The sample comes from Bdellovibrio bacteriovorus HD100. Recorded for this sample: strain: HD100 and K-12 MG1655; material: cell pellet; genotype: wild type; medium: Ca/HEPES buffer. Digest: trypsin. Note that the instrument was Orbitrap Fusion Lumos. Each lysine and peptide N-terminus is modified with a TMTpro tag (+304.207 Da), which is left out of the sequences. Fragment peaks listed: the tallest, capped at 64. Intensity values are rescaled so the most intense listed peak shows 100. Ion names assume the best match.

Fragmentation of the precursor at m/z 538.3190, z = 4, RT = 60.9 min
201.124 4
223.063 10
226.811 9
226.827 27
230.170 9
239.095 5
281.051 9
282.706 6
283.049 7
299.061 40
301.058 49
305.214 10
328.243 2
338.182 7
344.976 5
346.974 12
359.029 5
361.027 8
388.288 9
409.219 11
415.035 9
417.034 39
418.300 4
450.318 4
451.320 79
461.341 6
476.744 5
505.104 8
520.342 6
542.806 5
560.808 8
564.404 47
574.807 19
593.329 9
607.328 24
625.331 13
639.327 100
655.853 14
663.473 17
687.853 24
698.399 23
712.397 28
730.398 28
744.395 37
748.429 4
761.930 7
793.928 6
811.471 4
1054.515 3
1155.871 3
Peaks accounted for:
ion	m/z
y1+	451.32
y2+	564.40
y2++	282.71
y3+	663.47
b6++	476.74
b8++	574.81
b9++	639.33
b10++	687.85
b11++	744.40
b12++	793.93
intact tag	305.21
Best match: TGAM(ox)DRPVEPIVIK
Confidence: confident
Modified residues: oxidation on M4; Elemental formula: C83[13C]14H166N20[15N]4O27S; Monoisotopic mass: 2149.2426 Da; Error: +2.0 ppm; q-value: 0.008; From protein: Peptidyl-prolyl cis-trans isomerase (ppiA, Q6MRB4); Location: 192-205; Measured neutral mass: 2149.247 Da